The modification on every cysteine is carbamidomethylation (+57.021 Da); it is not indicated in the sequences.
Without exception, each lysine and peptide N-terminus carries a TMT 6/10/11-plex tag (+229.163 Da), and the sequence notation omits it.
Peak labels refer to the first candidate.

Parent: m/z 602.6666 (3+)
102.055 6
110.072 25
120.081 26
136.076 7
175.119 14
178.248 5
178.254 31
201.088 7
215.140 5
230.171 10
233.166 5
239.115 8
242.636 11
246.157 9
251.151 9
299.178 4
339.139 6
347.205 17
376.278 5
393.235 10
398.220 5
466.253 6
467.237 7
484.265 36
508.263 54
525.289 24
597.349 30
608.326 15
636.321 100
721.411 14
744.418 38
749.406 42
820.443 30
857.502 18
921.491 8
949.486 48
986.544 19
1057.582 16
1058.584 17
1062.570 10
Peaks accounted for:
  175.119 y1+
  246.157 y2+
  347.205 y3+
  484.265 y4+
  242.636 y4++
  597.349 y5+
  299.178 y5++
  744.418 y6+
  857.502 y7+
  986.544 y8+
  1057.582 y9+
  393.235 b1+
  508.263 b2+
  636.321 b3+
  749.406 b4+
  820.443 b5+
  949.486 b6+
  1062.570 b7+
  466.253 y4-H2O+
  467.237 y4-NH3+
  608.326 a3+
  721.411 a4+
  921.491 a6+
  201.088 AE internal
  239.115 HT internal
  251.151 LH internal
  398.220 FLH internal
  102.055 Imm-E
  110.072 Imm-H
  120.081 Imm-F
  136.076 Imm-Y
  230.171 tag ion
  1058.584 y9+ M+1
Possible identities:
#1 YDQIAELFLHTAR (very strong)
Molecular formula: C80[13C]4H129N20[15N]O23
Calculated mass: 1804.9675 Da
Error: +5.8 ppm
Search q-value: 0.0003
Protein match: Rubrerythrin (Dhaf_2235, B8FSQ7)
Residues: 253-265
Protein's organism: Desulfitobacterium hafniense

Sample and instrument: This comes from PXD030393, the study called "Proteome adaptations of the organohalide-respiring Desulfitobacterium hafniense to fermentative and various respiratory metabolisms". The origin of the sample is Desulfitobacterium hafniense DCB-2. Sample conditions: strain: DCB-2; material: cells; extract: OFF-Gel peptide fraction; fraction: 05. enzyme=trypsin. Spectra from Orbitrap Fusion Lumos, fragmentation method HCD.